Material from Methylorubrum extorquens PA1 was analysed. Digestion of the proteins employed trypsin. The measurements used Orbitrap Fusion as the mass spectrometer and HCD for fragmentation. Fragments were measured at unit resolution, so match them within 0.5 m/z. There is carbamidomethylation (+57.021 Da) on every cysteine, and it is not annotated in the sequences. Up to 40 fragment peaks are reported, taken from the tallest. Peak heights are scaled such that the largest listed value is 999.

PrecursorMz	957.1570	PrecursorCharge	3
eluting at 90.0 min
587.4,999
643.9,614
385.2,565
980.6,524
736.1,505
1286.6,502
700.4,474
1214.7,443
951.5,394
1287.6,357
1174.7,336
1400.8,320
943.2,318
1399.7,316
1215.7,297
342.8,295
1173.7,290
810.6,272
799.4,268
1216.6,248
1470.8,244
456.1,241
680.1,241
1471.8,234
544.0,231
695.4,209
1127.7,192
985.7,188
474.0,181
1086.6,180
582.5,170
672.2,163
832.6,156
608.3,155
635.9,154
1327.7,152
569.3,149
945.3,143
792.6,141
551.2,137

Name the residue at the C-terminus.
R (arginine).

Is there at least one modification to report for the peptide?
None to report.

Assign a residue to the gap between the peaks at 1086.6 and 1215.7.
The spacing comes out at 129.1. That corresponds to glutamate (E), residue mass 129.0.

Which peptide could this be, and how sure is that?
IADRMEDNLDLIALAETWDNGKPIR (0.99)

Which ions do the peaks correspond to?
b5 or b10 2+: 587.4
b11 2+ or y11 2+: 643.9
y3: 385.2
y13 2+ or b13 2+: 736.1
b11 or y11: 1286.6
y12 2+ or b12 2+: 700.4
p-H2O 3+: 951.5
b17 2+: 943.2
y12 or b12: 1399.7
y10: 1215.7
y6 2+: 342.8
y7: 799.4
y10 isotope: 1216.6
y13 or b13: 1470.8
b4: 456.1
y9 2+: 544.0
y8: 985.7
y9: 1086.6
y10 2+: 608.3
b5-H2O: 569.3
b8: 945.3
y14 2+ or b14 2+: 792.6

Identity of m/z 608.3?
m/z 608.3 is due to y10 2+, that is, the last 10 residues (ETWDNGKPIR), charge 2+.

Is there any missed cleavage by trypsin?
The chain stayed uncut after R4, which makes 1.

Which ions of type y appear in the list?
y3, y6, y7, y8, y9 and y10.